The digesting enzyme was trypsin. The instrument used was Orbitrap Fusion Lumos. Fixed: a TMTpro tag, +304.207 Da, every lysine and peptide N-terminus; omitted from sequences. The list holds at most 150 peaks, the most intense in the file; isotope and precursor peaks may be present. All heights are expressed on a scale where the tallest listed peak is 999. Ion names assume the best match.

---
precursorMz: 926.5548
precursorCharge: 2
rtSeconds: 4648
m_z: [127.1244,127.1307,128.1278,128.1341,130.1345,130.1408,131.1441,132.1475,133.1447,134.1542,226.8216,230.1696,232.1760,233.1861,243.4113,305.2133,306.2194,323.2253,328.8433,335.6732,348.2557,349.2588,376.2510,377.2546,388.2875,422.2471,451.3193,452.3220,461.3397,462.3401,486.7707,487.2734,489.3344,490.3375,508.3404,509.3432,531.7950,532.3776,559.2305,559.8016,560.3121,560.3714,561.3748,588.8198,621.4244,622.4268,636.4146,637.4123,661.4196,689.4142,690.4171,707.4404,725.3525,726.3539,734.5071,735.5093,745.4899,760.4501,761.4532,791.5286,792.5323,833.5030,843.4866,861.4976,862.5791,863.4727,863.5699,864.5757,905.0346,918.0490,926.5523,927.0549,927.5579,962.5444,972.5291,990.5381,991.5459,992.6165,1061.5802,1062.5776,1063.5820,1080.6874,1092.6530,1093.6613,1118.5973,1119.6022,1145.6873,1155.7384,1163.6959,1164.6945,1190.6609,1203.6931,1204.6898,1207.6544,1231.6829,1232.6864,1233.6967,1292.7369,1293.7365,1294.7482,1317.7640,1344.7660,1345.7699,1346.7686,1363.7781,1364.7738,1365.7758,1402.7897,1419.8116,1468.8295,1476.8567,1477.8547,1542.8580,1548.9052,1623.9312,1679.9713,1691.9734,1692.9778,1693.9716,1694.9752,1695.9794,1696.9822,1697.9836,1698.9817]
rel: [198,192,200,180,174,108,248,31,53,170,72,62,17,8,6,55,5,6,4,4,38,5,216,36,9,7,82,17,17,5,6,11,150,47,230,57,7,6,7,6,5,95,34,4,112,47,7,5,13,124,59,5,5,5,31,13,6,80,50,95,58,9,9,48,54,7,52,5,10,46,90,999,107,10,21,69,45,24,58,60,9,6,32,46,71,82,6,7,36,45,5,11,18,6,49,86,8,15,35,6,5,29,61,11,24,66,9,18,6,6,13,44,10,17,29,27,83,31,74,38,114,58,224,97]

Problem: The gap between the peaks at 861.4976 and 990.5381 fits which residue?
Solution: Peak-to-peak difference 129.0405; matches glutamate (E), residue mass 129.0426.

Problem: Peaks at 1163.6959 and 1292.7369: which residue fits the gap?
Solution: That is a gap of 129.0410, so it matches glutamate (E) (residue mass 129.0426).

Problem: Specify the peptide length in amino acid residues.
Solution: The peptide is 13 residues long.

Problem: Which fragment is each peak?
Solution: 451.3193 [y1 +K] | 508.3404 [y2 +G] | 621.4244 [y3 +L] | 734.5071 [y4 +L] | 791.5286 [y5 +G] | 1092.6530 [y8 +TEA] | 1163.6959 [y9 +A] | 1292.7369 [y10 +E] | 1363.7781 [y11 +A] | 1476.8567 [y12 +I] | 376.2510 [b1 +A] | 489.3344 [b2 +I] | 560.3714 [b3 +A] | 689.4142 [b4 +E] | 760.4501 [b5 +A] | 861.4976 [b6 +T] | 990.5381 [b7 +E] | 1061.5802 [b8 +A] | 1118.5973 [b9 +G] | 1231.6829 [b10 +L] | 1344.7660 [b11 +L] | 1145.6873 [y9-18] | 1345.7699 [y11-18] | 843.4866 [b6-18] | 972.5291 [b7-18] | 348.2557 [a1] | 461.3397 [a2] | 532.3776 [a3] | 661.4196 [a4] | 833.5030 [a6] | 962.5444 [a7] | 1203.6931 [a10] | 918.0490 [precursor-17^2+] | 926.5523 [precursor^2+] | 305.2133 [cleaved tag] | 127.1244 [reporter ion] | 127.1307 [reporter ion] | 128.1278 [reporter ion] | 128.1341 [reporter ion] | 130.1345 [reporter ion] | 130.1408 [reporter ion] | 131.1441 [reporter ion] | 132.1475 [reporter ion] | 133.1447 [reporter ion] | 134.1542 [reporter ion] | 306.2194 [cleaved tag iso1] | 349.2588 [a1 iso1] | 377.2546 [b1 iso1] | 452.3220 [y1 iso1] | 462.3401 [a2 iso1] | 490.3375 [b2 iso1] | 509.3432 [y2 iso1] | 561.3748 [b3 iso1] | 622.4268 [y3 iso1] | 690.4171 [b4 iso1] | 735.5093 [y4 iso1] | 761.4532 [b5 iso1] | 792.5323 [y5 iso1] | 991.5459 [b7 iso1] | 1062.5776 [b8 iso1] | 1063.5820 [b8 iso2] | 1119.6022 [b9 iso1] | 1164.6945 [y9 iso1] | 1346.7686 [y11-18 iso1]

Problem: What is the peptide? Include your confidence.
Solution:
#1 AIAEATEAGLLGK | almost certain

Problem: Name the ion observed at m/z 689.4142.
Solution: m/z 689.4142 is due to b4, that is, the first 4 residues (AIAE), charge 1+.

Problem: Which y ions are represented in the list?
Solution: y1, y2, y3, y4, y5, y8, y9, y10, y11 and y12.